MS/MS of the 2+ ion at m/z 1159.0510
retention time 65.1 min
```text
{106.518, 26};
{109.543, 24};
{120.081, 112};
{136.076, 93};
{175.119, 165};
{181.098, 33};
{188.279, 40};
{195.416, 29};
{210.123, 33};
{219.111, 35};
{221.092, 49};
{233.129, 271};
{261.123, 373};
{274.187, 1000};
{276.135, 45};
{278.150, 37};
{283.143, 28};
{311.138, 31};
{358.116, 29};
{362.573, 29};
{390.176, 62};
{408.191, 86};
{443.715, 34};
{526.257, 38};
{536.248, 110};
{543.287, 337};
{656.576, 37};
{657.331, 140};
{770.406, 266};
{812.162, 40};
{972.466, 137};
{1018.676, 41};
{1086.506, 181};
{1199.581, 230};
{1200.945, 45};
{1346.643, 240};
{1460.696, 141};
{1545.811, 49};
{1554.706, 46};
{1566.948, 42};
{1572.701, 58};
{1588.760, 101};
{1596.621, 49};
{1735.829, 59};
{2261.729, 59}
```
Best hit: YGTPYFQNFINSDLNPGDVR (secure)
Elemental formula: C105H149N27O33 | Calculated monoisotopic mass: 2316.0811 Da | Bonds covered: 13 of 19 | Order taken from the database: Y1-G2, T3-Y5, S12-D13, P16-D18
Labelled peaks: {"F immonium": 120.081, "Y immonium": 136.076, "y1": 175.119, "b2": 221.092, "PY-CO internal": 233.129, "PY internal": 261.123, "y2": 274.187, "YF-CO internal": 283.143, "YF internal": 311.138, "FQN internal": 390.176, "PYF internal": 408.191, "y5-NH3": 526.257, "PYFQ internal": 536.248, "y5": 543.287, "y6": 657.331, "y7": 770.406, "y9": 972.466, "y10": 1086.506, "y11": 1199.581, "y12": 1346.643, "y13": 1460.696, "y14": 1588.760, "y15": 1735.829}

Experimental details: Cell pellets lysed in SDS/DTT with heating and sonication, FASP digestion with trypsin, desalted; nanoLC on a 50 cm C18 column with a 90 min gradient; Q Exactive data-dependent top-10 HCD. Experimental condition: organism: Treponema pedis; material: cell pellet. Protein digestion was performed with trypsin. MS used: Q Exactive.